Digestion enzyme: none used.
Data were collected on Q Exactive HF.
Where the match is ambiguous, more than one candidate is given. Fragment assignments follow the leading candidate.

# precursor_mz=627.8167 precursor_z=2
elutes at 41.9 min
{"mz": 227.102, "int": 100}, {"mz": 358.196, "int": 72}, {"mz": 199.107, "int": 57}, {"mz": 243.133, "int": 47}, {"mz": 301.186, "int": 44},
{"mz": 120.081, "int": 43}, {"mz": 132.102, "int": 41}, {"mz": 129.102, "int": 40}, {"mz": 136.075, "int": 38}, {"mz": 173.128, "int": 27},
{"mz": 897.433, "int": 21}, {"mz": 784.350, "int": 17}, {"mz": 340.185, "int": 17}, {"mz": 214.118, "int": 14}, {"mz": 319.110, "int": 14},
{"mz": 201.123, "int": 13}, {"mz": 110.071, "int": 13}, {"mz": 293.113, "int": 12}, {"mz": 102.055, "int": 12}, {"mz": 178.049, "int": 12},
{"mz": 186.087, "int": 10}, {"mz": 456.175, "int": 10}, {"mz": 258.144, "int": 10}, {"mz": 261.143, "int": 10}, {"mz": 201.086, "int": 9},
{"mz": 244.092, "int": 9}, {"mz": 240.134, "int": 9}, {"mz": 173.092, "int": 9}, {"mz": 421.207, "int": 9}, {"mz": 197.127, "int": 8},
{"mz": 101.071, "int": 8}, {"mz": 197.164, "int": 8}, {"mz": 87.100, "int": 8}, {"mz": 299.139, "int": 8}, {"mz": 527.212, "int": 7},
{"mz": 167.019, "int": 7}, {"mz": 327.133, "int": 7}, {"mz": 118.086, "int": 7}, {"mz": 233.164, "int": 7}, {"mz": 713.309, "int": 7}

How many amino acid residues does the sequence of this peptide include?
Number of residues: 10.

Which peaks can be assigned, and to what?
* 102.055 = immonium E
* 132.102 = y1
* 136.075 = immonium Y
* 240.134 = b2-18
* 243.133 = y2-18
* 258.144 = b2
* 261.143 = y2
* 340.185 = y3-18
* 358.196 = y3
* 421.207 = b3
* 456.175 = internal EYY
* 527.212 = internal YYEA
* 713.309 = b5
* 784.350 = b6
* 897.433 = b7

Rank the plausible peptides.
KEYYEALPEL, probability 99%

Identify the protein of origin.
Glycogen phosphorylase, liver form (PYGL, P06737), residues 730 to 739.

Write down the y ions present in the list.
y1, y2 and y3.

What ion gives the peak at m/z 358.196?
m/z 358.196: y3, the last 3 residues (PEL), charge 1+.

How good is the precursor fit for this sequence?
From the calculated m/z, 627.8163, an error of +0.7 ppm follows.